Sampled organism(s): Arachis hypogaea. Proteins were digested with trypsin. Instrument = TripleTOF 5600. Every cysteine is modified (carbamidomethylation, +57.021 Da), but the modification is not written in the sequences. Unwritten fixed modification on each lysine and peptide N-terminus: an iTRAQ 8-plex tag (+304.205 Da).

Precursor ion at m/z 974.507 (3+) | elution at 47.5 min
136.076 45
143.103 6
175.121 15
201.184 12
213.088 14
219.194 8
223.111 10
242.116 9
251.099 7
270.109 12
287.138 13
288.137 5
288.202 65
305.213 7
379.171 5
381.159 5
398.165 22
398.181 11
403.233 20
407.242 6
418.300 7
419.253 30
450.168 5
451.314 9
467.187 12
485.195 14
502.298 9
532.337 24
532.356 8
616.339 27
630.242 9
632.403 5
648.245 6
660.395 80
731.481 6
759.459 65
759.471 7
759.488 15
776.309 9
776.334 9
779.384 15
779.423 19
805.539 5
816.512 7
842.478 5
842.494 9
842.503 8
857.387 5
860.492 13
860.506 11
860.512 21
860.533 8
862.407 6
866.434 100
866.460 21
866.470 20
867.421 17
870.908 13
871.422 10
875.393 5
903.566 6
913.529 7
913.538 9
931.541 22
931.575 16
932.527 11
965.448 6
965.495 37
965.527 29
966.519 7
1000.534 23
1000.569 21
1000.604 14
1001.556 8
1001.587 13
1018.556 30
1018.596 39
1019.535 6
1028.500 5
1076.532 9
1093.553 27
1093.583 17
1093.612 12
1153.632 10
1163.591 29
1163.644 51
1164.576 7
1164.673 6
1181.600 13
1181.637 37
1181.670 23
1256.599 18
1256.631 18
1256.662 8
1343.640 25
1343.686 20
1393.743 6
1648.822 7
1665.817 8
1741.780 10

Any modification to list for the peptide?
No modifications to list.

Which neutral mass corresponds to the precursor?
The expression (m/z − 1.00728) × 3 evaluates to 2920.499 Da.

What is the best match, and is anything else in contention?
NLQVTASYPDGQSYQVSYNVDLR, probability 99%

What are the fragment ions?
136.076 → imm(Y)
175.121 → y1
213.088 → internal-PD
251.099 → internal-SY
270.109 → internal-PDG
288.202 → y2
305.213 → whole tag
398.165 → internal-PDGQ
403.233 → y3
419.253 → b1
485.195 → internal-PDGQS
502.298 → y4
532.337 → b2
616.339 → y5
632.403 → a3
660.395 → b3
759.471 → b4
842.503 → b5-H2O
860.512 → b5
862.407 → y15-NH3^2+
866.434 → y7
870.908 → y15^2+
913.538 → b6-H2O
931.541 → b6
965.495 → y8
1000.569 → b7-H2O
1001.556 → b7-NH3
1018.596 → b7
1076.532 → y9-NH3
1093.553 → y9
1163.644 → b8-H2O
1181.637 → b8
1256.631 → y10
1343.640 → y11
1393.743 → b10
1648.822 → b13-NH3
1665.817 → b13

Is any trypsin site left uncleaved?
There are none.

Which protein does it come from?
Alpha-methyl-mannoside-specific lectin (Q70DJ5), residues 210 to 232; the same sequence is also encoded elsewhere (other genes: 3).

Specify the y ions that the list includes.
y1, y2, y3, y4, y5, y7, y8, y9, y10, y11 and y15.

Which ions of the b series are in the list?
b1, b2, b3, b4, b5, b6, b7, b8, b10 and b13.